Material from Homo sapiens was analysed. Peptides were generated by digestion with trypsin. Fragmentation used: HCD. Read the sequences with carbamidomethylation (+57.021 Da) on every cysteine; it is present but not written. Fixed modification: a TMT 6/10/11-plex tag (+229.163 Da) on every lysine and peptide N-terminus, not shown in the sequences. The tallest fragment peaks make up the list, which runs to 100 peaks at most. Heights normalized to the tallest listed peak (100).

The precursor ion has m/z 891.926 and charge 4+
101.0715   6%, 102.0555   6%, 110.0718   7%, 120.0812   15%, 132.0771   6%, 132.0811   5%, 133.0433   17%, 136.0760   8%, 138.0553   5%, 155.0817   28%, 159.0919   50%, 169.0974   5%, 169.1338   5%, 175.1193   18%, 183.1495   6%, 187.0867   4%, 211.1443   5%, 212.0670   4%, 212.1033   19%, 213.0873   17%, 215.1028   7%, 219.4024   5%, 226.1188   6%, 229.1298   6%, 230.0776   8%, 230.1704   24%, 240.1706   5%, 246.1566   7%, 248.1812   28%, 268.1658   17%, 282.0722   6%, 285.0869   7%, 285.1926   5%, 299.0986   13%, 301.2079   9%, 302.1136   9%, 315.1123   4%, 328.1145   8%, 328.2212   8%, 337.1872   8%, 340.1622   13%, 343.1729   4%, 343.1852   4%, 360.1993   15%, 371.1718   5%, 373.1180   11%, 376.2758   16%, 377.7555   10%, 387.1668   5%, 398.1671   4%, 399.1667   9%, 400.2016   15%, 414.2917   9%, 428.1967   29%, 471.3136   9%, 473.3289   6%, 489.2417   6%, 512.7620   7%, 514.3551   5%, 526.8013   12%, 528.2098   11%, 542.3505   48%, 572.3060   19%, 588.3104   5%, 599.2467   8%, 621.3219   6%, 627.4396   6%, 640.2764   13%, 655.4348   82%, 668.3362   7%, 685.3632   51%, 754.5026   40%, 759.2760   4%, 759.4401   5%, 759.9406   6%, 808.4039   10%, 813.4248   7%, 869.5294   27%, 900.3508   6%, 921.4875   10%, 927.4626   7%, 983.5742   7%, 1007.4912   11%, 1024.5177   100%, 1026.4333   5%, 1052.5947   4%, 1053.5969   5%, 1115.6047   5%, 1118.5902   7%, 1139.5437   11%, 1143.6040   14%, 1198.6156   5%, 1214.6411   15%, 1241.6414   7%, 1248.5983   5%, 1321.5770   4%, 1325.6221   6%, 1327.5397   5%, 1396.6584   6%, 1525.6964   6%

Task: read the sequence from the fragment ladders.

In neutral form, the 4+ precursor at m/z 891.926 has a mass of 3563.675 Da.

y fragments, read from the C-terminus, starting with one water and one proton (19.018):
y1 175.1193: +156.1015 = R
y2 246.1566: +71.0373 = A
y3 360.1993: +114.0427 = N
y4 489.2417: +129.0424 = E
y5 588.3104: +99.0687 = V
y6 685.3632: +97.0528 = P
y7 813.4248: +128.0616 = Q
y8 927.4626: +114.0378 = N
y9 1024.5177: +97.0551 = P
y10 1139.5437: +115.0260 = D
y11 1325.6221: +186.0784 = W
y12 1396.6584: +71.0363 = A
y13 1525.6964: +129.0380 = E
Whole peptide (MH+) minus the last y ion: 2038.99 = a stretch of undetermined residues

b ladder, starting at 1.007 for a proton, read from the N-terminus:
b1 301.2079: +300.2006 = A with the terminal +229.16
b2 414.2917: +113.0838 = L/I
b3 471.3136: +57.0219 = G
b4 542.3505: +71.0369 = A
b5 655.4348: +113.0843 = L/I
b6 754.5026: +99.0678 = V
b7 869.5294: +115.0268 = D
b8 983.5742: +114.0448 = N
b9 1143.6040: +160.0298 = C(+57.02)
b10 1214.6411: +71.0371 = A

Joining the ladders at b 1214.6411 and y 1525.6964: 825.35 = a stretch of undetermined residues

So far the sequence reads ALGALVDNCA{825.35}EAWDPNQPVENAR, with masses in place of the unread parts. Read L as L or I.

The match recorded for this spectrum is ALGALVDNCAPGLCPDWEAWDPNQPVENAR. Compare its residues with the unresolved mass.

- PGLC(+57.02)PDW: calculated 825.348, observed 825.35
Whole peptide: calculated 3563.676 Da, measured 3563.675.

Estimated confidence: confident
Labelled peaks: 175.1193 is y1 +R, 246.1566 is y2 +A, 360.1993 is y3 +N, 489.2417 is y4 +E, 588.3104 is y5 +V, 685.3632 is y6 +P, 343.1852 is y6++, 813.4248 is y7 +Q, 927.4626 is y8 +N, 1024.5177 is y9 +P, 512.7620 is y9++, 1139.5437 is y10 +D, 1325.6221 is y11 +W, 1396.6584 is y12 +A, 1525.6964 is y13 +E, 301.2079 is b1 +A, 414.2917 is b2 +L, 471.3136 is b3 +G, 542.3505 is b4 +A, 655.4348 is b5 +L, 754.5026 is b6 +V, 869.5294 is b7 +D, 983.5742 is b8 +N, 1143.6040 is b9 +C, 1214.6411 is b10 +A, 229.1298 is y2-NH3, 343.1729 is y3-NH3, 668.3362 is y6-NH3, 1007.4912 is y9-NH3, 514.3551 is a4, 627.4396 is a5, 1115.6047 is a9, 155.0817 is int PG, 169.0974 is int AP, 212.1033 is int PN, 213.0873 is int PD, 215.1028 is int VD, 226.1188 is int QP, 230.0776 is int DN, 268.1658 is int PGL, 302.1136 is int DW, 340.1622 is int PNQ, 373.1180 is int CPD, 387.1668 is int WEA, 399.1667 is int PDW, 428.1967 is int PGLC, 528.2098 is int PDWE, 599.2467 is int PDWEA, 640.2764 is int PGLCPD, 101.0715 is imm. Q, 102.0555 is imm. E, 133.0433 is imm. C(cam), 159.0919 is imm. W, 230.1704 is whole tag